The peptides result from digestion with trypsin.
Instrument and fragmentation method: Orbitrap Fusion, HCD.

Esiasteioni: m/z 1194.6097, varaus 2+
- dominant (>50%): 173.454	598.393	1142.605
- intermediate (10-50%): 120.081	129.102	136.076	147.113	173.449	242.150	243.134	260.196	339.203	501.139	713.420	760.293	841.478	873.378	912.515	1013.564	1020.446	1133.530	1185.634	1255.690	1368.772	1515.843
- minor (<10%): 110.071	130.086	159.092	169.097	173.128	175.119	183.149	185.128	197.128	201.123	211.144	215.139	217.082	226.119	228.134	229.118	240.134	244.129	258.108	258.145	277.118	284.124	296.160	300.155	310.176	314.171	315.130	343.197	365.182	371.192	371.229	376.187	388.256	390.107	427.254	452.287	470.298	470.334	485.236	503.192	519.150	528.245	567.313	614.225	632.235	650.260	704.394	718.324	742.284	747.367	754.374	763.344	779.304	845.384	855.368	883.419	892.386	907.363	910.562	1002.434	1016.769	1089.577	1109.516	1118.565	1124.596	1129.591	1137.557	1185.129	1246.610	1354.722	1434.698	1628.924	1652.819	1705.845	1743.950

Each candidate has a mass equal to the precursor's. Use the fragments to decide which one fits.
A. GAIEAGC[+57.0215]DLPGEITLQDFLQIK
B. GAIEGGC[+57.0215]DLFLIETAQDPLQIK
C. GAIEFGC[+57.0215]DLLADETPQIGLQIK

Pick B, GAIEGGC[+57.0215]DLFLIETAQDPLQIK.

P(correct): 99%
Identified fragments: immonium F (120.08), y1-H2O (129.10), y1-NH3 (130.09), y1 (147.11), int PL-CO (183.15), int AI (185.13), int DL-CO (201.12), int PL (211.14), int IE-CO (215.14), int DL (229.12), b3 (242.15), int IE (243.13), y2 (260.20), int AIE-H2O (296.16), int IEG (300.16), int AIE (314.17), int AQD (315.13), int PLQ (339.20), a4 (343.20), b4 (371.19), y3-NH3 (371.23), int DLF (376.19), y3 (388.26), int GGC[+57.0215]D (390.11), int PLQI (452.29), b6 (485.24), y5 (598.39), y6 (713.42), b8-H2O (742.28), b8 (760.29), y7 (841.48), a9 (845.38), b9-H2O (855.37), b9 (873.38), y8 (912.52), b10-H2O (1002.43), y9 (1013.56), b10 (1020.45), y10-H2O (1124.60), b11 (1133.53), y10 (1142.61), b12 (1246.61), y11 (1255.69), y12 (1368.77), y13 (1515.84), y14 (1628.92), y15 (1743.95)